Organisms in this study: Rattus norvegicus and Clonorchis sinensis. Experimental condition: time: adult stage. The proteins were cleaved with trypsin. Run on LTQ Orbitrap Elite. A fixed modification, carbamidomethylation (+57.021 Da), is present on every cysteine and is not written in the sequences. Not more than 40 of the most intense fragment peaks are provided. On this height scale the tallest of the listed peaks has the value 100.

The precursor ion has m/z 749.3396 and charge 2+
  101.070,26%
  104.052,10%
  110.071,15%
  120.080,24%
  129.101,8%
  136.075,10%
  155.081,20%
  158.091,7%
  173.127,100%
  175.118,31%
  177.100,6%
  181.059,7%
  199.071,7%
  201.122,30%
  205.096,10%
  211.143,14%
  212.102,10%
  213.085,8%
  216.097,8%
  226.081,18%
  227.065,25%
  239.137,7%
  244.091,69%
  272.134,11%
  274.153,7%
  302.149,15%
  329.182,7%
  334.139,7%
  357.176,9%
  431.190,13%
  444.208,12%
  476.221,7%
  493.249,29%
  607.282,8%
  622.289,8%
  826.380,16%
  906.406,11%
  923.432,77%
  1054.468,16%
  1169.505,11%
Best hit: SLQDMPGFEGFNR
Conf.: 99%
Elemental formula: C65H96N18O21S
Theoretical neutral mass: 1496.6718 Da
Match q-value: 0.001
Neutral mass: 1496.665 Da
Specificity: one end was not made by the enzyme
Stretches of unproven order: S1-L2, G7-F8, G10-N12
Ions assigned:
  101.070,26% imm(Q)
  104.052,10% imm(M)
  110.071,15% none
  120.080,24% imm(F)
  129.101,8% none
  136.075,10% none
  155.081,20% int. PG
  158.091,7% y1-17
  173.127,100% a2
  175.118,31% y1
  177.100,6% int. GF-28
  181.059,7% none
  199.071,7% none
  201.122,30% b2
  205.096,10% int. GF
  211.143,14% none
  212.102,10% none
  213.085,8% none
  216.097,8% int. QD-28
  226.081,18% none
  227.065,25% none
  239.137,7% none
  244.091,69% int. QD
  272.134,11% y2-17
  274.153,7% none
  302.149,15% int. PGF
  329.182,7% b3
  334.139,7% int. GFE
  357.176,9% int. LQD
  431.190,13% int. PGFE
  444.208,12% b4
  476.221,7% y4-17
  493.249,29% y4
  607.282,8% none
  622.289,8% y5
  826.380,16% y7
  906.406,11% y8-17
  923.432,77% y8
  1054.468,16% y9
  1169.505,11% y10